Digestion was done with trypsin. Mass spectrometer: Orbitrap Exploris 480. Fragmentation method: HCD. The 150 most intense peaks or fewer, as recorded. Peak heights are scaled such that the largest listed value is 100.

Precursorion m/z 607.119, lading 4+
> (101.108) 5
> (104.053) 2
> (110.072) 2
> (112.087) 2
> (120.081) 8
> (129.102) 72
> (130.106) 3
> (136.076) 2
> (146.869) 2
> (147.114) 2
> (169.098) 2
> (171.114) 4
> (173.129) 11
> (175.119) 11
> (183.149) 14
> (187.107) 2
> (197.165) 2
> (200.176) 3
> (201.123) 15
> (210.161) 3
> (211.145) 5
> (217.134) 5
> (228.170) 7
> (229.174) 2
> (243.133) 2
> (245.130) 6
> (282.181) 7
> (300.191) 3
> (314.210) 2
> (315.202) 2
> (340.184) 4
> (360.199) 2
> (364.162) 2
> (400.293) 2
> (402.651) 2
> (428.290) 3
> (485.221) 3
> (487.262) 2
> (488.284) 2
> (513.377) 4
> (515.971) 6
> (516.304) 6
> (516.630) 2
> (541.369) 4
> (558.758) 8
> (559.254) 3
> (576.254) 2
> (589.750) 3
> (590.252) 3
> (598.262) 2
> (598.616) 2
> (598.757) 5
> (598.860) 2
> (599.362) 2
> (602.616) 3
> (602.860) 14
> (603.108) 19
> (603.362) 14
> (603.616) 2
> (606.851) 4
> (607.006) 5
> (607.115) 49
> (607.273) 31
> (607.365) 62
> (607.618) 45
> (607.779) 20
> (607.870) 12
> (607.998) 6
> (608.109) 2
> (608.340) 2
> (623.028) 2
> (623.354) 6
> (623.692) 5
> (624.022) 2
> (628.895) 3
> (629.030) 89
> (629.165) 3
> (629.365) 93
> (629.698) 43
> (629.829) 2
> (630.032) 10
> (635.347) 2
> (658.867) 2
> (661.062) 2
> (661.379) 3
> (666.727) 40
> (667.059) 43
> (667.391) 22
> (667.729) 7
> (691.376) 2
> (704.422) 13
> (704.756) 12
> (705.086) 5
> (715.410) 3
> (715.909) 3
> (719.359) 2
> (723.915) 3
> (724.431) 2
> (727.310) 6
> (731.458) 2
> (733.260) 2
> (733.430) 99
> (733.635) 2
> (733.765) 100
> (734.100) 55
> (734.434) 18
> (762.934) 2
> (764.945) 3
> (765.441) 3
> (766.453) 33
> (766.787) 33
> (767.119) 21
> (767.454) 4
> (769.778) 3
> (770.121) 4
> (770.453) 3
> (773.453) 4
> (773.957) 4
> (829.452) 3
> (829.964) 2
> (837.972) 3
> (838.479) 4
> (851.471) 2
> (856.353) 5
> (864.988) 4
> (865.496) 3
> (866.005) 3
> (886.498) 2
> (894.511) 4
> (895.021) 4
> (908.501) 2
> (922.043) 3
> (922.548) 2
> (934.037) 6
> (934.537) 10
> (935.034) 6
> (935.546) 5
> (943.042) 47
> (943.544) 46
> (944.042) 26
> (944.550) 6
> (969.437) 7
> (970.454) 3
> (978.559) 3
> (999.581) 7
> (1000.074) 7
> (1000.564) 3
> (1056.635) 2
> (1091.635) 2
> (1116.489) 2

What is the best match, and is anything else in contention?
{"KVSILPLEVIVRNIAAGSFSRR": "very strong, 99%"}

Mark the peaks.
- a1, 101.11
- immonium R-NH3, 112.09
- immonium F, 120.08
- int(VS-H2O), 169.10
- int(SI-CO), 173.13
- y1, 175.12
- int(VS), 187.11
- a2, 200.18
- int(SI), 201.12
- b2-H2O, 210.16
- b2-NH3, 211.15
- b2, 228.17
- b2+i, 229.17
- int(LE), 243.13
- int(VSI-H2O), 282.18
- int(VSI), 300.19
- int(SIL), 314.21
- b3, 315.20
- int(PLE), 340.18
- y10³⁺, 360.20
- a4, 400.29
- b4, 428.29
- a5, 513.38
- y14³⁺, 515.97
- y14³⁺+i, 516.30
- b5, 541.37
- prec-H2O⁴⁺, 602.62
- prec-NH3⁴⁺, 602.86
- prec-NH3⁴⁺+i, 603.11
- prec-NH3⁴⁺+2i, 603.36
- prec-NH3⁴⁺+3i, 603.62
- prec⁴⁺, 607.12
- prec⁴⁺+i, 607.37
- prec⁴⁺+2i, 607.62
- prec⁴⁺+3i, 607.87
- y17³⁺, 629.03
- y17³⁺+i, 629.37
- y17³⁺+2i, 629.70
- y17³⁺+3i, 630.03
- y12-NH3²⁺, 658.87
- y18³⁺, 666.73
- y18³⁺+i, 667.06
- y18³⁺+2i, 667.39
- y18³⁺+3i, 667.73
- y19³⁺, 704.42
- y19³⁺+i, 704.76
- y19³⁺+2i, 705.09
- y13-NH3²⁺, 715.41
- y13-NH3²⁺+i, 715.91
- y13²⁺, 723.92
- b13²⁺, 731.46
- y20³⁺, 733.43
- y20³⁺+i, 733.77
- y20³⁺+2i, 734.10
- y20³⁺+3i, 734.43
- y14-NH3²⁺, 764.95
- y14-NH3²⁺+i, 765.44
- y21³⁺, 766.45
- y21³⁺+i, 766.79
- y21³⁺+2i, 767.12
- y21³⁺+3i, 767.45
- y14²⁺, 773.45
- y14²⁺+i, 773.96
- y15-NH3²⁺, 829.45
- y15²⁺, 837.97
- y15²⁺+i, 838.48
- y16²⁺, 894.51
- y17-H2O²⁺, 934.04
- y17-NH3²⁺, 934.54
- y17-NH3²⁺+i, 935.03
- y17²⁺, 943.04
- y17²⁺+i, 943.54
- y17²⁺+2i, 944.04
- y17²⁺+3i, 944.55
- y18²⁺, 999.58
- y18²⁺+i, 1000.07